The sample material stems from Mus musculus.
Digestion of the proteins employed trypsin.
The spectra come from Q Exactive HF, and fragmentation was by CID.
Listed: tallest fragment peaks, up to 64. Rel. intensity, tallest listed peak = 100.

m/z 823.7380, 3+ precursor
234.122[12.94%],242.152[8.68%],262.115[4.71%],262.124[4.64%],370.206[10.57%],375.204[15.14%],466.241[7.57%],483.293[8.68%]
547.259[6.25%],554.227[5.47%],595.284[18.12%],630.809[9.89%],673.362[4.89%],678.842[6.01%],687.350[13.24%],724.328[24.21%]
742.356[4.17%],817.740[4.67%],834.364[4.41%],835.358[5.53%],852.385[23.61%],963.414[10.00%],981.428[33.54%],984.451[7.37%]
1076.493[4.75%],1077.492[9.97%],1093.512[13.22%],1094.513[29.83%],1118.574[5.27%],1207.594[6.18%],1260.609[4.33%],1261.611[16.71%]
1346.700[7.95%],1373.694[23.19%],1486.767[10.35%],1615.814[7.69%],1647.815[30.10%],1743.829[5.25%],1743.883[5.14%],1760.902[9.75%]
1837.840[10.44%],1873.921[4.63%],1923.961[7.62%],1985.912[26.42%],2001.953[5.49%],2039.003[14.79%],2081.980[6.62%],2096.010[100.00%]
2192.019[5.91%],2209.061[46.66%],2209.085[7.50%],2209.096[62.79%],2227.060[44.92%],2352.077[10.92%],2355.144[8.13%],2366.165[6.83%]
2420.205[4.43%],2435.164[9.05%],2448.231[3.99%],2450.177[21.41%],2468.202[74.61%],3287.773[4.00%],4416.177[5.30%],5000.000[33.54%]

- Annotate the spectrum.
  y3 +YQR 466.24 | y4 +E 595.28 | y5 +E 724.33 | y6 +Q 852.39 | y7 +E 981.43 | y8 +L 1094.51 | b2 +LQ 242.15 | b3 +Q 370.21 | b4 +L 483.29 | y6-NH3 835.36 | y7-H2O 963.41 | y8-H2O 1076.49 | y8-NH3 1077.49 | y16-H2O 2081.98 | int LFN 375.20

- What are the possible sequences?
  LQQLFNHTM(ox)FVLEQEEYQR
Estimated probability: 0.99

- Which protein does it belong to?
  Myosin-14 (Myh14, Q6URW6), residues 506 to 524.

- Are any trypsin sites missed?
  None were missed.

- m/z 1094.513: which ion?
  m/z 1094.513 is labelled y8, which refers to the last 8 residues (LEQEEYQR), charge 1+.